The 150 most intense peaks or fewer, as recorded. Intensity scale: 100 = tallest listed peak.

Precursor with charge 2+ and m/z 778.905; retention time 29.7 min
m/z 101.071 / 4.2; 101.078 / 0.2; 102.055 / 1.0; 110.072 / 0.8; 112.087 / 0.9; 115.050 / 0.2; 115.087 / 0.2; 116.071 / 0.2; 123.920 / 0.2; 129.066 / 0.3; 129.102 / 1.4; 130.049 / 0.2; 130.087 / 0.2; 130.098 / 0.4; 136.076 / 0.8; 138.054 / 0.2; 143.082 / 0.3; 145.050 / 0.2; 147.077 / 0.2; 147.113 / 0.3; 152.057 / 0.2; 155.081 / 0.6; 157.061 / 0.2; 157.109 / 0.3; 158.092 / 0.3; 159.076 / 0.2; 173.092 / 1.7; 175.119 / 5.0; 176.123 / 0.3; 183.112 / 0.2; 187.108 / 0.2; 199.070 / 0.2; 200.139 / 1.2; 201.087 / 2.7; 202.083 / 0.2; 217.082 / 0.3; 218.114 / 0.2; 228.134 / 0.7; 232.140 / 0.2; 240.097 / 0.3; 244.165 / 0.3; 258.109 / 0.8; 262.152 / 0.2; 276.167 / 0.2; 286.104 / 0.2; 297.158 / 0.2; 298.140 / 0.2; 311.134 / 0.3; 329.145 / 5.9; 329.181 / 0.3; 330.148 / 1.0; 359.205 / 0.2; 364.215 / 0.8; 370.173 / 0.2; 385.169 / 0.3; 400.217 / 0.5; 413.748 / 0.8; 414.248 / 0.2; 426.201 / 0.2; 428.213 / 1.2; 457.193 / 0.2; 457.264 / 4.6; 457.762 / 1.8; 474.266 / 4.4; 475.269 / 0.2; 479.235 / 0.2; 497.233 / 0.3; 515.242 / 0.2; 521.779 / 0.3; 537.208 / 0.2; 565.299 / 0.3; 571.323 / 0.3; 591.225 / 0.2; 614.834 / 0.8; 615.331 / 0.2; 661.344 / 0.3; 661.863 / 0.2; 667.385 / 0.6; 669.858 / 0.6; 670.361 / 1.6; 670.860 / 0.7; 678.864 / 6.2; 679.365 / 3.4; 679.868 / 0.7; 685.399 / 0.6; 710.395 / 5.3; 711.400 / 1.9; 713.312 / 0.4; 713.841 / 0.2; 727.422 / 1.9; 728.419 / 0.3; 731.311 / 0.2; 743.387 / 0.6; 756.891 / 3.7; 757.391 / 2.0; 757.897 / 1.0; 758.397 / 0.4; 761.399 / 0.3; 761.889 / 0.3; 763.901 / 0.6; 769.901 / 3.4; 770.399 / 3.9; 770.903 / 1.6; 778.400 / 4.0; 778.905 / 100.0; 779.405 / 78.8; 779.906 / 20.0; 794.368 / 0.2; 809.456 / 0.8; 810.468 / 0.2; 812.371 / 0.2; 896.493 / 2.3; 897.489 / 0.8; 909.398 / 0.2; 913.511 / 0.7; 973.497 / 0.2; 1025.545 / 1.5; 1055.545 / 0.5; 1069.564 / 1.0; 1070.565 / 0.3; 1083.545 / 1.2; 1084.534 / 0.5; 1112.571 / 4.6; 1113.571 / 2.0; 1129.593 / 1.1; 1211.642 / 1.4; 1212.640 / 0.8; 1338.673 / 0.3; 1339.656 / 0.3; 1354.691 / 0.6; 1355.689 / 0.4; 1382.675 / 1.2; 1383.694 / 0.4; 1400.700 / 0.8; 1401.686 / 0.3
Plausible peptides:
  AEQVSESVPRPTTR (0.99)
Share of listed intensity explained: 90%
Bond coverage: 11 of 13
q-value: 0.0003
Observed mass: 1555.795 Da
Residues the ladder does not order: P9-R10, P11-T12
Marked peaks: 101.071: imm Q, 102.055: imm E, 112.087: imm R-NH3, 157.109: y1-H2O, 158.092: y1-NH3, 173.092: a2, 175.119: y1, 176.123: y1 iso1, 187.108: internal VS, 199.070: internal SE-H2O, 200.139: internal QV-CO, 201.087: b2, 217.082: internal SE, 228.134: internal QV, 240.097: internal EQ-H2O, 258.109: internal EQ, 276.167: y2, 311.134: b3-H2O, 329.145: b3, 330.148: b3 iso1, 359.205: y3-H2O, 400.217: a4, 413.748: y7(2+), 414.248: y7(2+) iso1, 428.213: b4, 457.264: y8(2+), 457.762: y8(2+) iso1, 474.266: y4, 475.269: y4 iso1, 497.233: b5-H2O, 515.242: b5, 521.779: y9(2+), 565.299: y10(2+), 614.834: y11(2+), 615.331: y11(2+) iso1, 669.858: y12-H2O(2+), 670.361: y12-NH3(2+), 670.860: y12-NH3(2+) iso1, 678.864: y12(2+), 679.365: y12(2+) iso1, 679.868: y12(2+) iso2, 710.395: y6-NH3, 711.400: y6-NH3 iso1, 713.312: b7-H2O, 727.422: y6, 728.419: y6 iso1, 731.311: b7, 743.387: y13(2+), 769.901: precursor-H2O(2+), 770.399: precursor-NH3(2+), 770.903: precursor-NH3(2+) iso1, 778.905: precursor(2+), 779.405: precursor(2+) iso1, 779.906: precursor(2+) iso2, 809.456: y7-NH3, 812.371: b8-H2O, 896.493: y8-NH3, 897.489: y8-NH3 iso1, 913.511: y8, 1025.545: y9-NH3, 1055.545: a10, 1083.545: b10, 1112.571: y10-NH3, 1113.571: y10-NH3 iso1, 1129.593: y10, 1211.642: y11-NH3, 1212.640: y11-NH3 iso1, 1354.691: a13, 1355.689: a13 iso1, 1382.675: b13

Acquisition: Organism(s): Drosophila melanogaster. Digestion enzyme: trypsin. Mass spectrometer: Q Exactive. Fragmentation method: HCD.